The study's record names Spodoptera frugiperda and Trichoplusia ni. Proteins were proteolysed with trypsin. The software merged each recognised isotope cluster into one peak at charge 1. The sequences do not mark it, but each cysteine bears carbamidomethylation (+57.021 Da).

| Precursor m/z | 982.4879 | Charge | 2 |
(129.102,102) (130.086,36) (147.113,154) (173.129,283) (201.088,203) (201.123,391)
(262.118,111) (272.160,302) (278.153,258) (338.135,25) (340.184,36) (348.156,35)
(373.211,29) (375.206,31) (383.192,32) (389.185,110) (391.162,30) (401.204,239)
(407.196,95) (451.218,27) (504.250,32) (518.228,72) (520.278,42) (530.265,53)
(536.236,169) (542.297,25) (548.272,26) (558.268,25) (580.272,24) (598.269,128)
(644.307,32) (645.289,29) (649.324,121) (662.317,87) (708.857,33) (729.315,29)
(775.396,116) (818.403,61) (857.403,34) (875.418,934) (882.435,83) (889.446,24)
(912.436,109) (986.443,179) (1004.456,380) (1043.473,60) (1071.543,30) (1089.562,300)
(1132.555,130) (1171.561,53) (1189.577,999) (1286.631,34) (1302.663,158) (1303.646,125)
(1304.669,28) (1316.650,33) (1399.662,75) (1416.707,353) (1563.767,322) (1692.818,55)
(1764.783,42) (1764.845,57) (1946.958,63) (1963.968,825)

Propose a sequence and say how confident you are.
SLAEFNLGKEPELEEMK (very high, 99%)

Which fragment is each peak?
147.113 is y1; 278.153 is y2; 407.196 is y3; 536.236 is y4; 649.324 is y5; 875.418 is y7; 1004.456 is y8; 1132.555 is y9; 1189.577 is y10; 1302.663 is y11; 1416.707 is y12; 708.857 is y12++; 1563.767 is y13; 1692.818 is y14; 882.435 is y15++; 201.123 is b2; 272.160 is b3; 401.204 is b4; 548.272 is b5; 662.317 is b6; 775.396 is b7; 1089.562 is b10; 129.102 is y1-H2O; 130.086 is y1-NH3; 389.185 is y3-H2O; 518.228 is y4-H2O; 857.403 is y7-H2O; 986.443 is y8-H2O; 558.268 is y9-NH3++; 1171.561 is y10-H2O; 383.192 is b4-H2O; 530.265 is b5-H2O; 644.307 is b6-H2O; 645.289 is b6-NH3; 1071.543 is b10-H2O; 173.129 is a2; 373.211 is a4; 520.278 is a5; 1963.968 is parent; 201.088 is internal AE; 262.118 is internal FN; 340.184 is internal PEL; 348.156 is internal AEF; 391.162 is internal EFN; 598.269 is internal PELEE; 729.315 is internal PELEEM

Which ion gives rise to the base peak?
The peak at m/z 1189.577 is assigned to y10, which represents the last 10 residues (GKEPELEEMK), charge 1+.